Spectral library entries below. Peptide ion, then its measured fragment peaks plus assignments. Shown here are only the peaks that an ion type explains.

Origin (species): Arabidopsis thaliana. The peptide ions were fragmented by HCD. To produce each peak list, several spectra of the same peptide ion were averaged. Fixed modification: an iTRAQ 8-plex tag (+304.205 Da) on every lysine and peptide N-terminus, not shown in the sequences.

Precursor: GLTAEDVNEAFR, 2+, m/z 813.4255
158.092;21 y1-NH3
173.092;11 int. TA
175.119;85 y1
244.093;23 int. NE
305.160;26 y2-NH3
315.129;17 int. NEA
316.114;14 int. AED
322.187;15 y2
343.160;13 int. VNE
362.230;83 b1
376.198;12 y3-NH3
393.224;48 y3
417.161;16 int. TAED
447.319;24 a2
475.315;23 b2
522.268;11 y4
558.351;11 b3-H2O
576.362;14 b3
619.286;15 y5-NH3
636.311;11 y5
735.378;100 y6
850.405;22 y7
891.469;38 b6
Assignment confidence: 99%

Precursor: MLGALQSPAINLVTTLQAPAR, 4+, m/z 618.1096
101.070;22 imm(Q)
141.102;37 int. PA-CO
169.096;43 int. PA
175.118;31 y1
185.091;19 int. SP
200.139;15 int. IN-CO
228.133;25 int. IN
242.148;16 int. LQ
326.181;45 y3-NH3
343.209;24 y3
396.221;19 int. PAIN
414.244;32 y4
436.248;65 b1
542.302;43 y5
549.333;28 b2
606.354;85 b3
649.398;26 a4
655.388;26 y6
677.390;100 b4
790.474;32 b5
857.484;55 y8
Assignment confidence: 99%

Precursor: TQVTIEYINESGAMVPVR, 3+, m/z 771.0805
102.054;11 imm(E)
136.075;100 imm(Y)
169.133;20 int. VP-CO
175.118;40 y1
197.128;15 int. VP
216.097;16 int. SGA
354.212;40 y3-NH3
371.239;54 y3
406.255;16 b1
470.305;14 y4
516.304;11 b2-H2O
534.315;50 b2
601.347;15 y5
605.390;11 a3
633.383;44 b3
716.419;44 b4-H2O
729.407;27 y7
734.430;41 b4
816.438;36 y8
829.502;13 b5-H2O
847.517;24 b5
976.556;57 b6
1059.519;21 y10
1139.618;15 b7
Assignment confidence: 99%